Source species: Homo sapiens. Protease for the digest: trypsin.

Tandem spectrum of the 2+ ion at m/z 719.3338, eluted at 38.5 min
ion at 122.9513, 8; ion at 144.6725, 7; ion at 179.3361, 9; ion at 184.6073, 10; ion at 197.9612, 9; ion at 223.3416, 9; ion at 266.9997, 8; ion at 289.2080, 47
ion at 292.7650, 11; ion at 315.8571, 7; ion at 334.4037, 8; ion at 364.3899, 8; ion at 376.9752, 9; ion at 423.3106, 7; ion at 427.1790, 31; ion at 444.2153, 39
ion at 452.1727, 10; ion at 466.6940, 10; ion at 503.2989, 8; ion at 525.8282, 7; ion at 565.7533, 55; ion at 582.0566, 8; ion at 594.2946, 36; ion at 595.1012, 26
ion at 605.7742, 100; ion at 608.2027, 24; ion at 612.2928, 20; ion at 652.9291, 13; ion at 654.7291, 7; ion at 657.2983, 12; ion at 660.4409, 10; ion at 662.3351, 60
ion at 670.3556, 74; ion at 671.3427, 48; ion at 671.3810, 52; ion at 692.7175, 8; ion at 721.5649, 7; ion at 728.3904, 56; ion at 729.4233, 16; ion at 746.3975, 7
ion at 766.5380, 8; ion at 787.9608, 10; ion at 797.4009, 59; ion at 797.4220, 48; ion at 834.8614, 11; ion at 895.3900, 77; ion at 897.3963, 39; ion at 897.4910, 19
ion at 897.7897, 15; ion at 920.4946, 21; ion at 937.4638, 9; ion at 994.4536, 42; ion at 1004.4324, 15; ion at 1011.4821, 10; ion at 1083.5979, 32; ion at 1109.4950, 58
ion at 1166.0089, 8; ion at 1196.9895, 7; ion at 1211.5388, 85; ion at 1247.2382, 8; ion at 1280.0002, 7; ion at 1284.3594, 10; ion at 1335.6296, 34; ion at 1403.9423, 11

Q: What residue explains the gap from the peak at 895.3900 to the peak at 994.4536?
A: Between the peaks lies a gap of 99.0636, matching valine (V), for which the residue mass is 99.0684.

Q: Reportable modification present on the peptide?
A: Yes. What should be reported: phosphorylation on S6.

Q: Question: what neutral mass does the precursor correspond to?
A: 1436.653 Da, the result of (m/z minus 1.00728) times 2.

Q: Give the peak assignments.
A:
  728.3904 y6
  895.3900 y7
  994.4536 y8
  1109.4950 y9
  605.7742 y10++
  444.2153 b4
  797.4220 y7-H3PO4
  427.1790 b4-NH3
  612.2928 b6-H3PO4
  937.4638 b9-H3PO4
  670.3556 p-H3PO4++

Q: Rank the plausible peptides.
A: NLTDVS[+79.9663]PDLDIR
Confidence in the match: 99%
Other candidates: n/a

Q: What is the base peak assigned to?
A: m/z 605.7742 is assigned as y10++, that is, the last 10 residues (TDVSPDLDIR), charge 2+.

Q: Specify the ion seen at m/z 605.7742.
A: The signal at m/z 605.7742 is annotated y10++: the last 10 residues (TDVSPDLDIR), charge 2+.

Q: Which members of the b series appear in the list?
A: b4.